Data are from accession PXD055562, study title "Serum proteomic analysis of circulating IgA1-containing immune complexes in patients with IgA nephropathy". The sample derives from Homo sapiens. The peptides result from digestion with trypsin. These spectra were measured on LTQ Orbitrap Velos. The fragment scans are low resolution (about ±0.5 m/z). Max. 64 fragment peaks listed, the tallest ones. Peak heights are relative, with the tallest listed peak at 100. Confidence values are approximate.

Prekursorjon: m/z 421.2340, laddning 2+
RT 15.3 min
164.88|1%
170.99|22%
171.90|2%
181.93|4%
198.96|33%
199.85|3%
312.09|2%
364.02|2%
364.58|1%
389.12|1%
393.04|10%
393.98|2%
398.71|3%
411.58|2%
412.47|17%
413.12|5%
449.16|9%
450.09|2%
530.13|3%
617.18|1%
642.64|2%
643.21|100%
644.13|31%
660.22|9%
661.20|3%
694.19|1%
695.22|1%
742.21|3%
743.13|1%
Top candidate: VVLHPNY (prob. 0.99)
Formula: C40H60N10O10
Monoisotopic mass: 840.4494 Da
Mass error: +4.8 ppm
Matched intensity: 84%
Cleavages seen: 5 of 6
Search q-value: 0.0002
Measured neutral mass: 840.453 Da
Specificity: one end was not made by the enzyme
Marked peaks: a2+ (170.99) | y1+ (181.93) | b2+ (198.96) | y3+ (393.04) | y3+ isotope (393.98) | b4+ (449.16) | b4+ isotope (450.09) | y4+ (530.13) | y5+ (643.21) | y5+ isotope (644.13) | b6+ (660.22) | b6+ isotope (661.20) | y6+ (742.21) | y6+ isotope (743.13)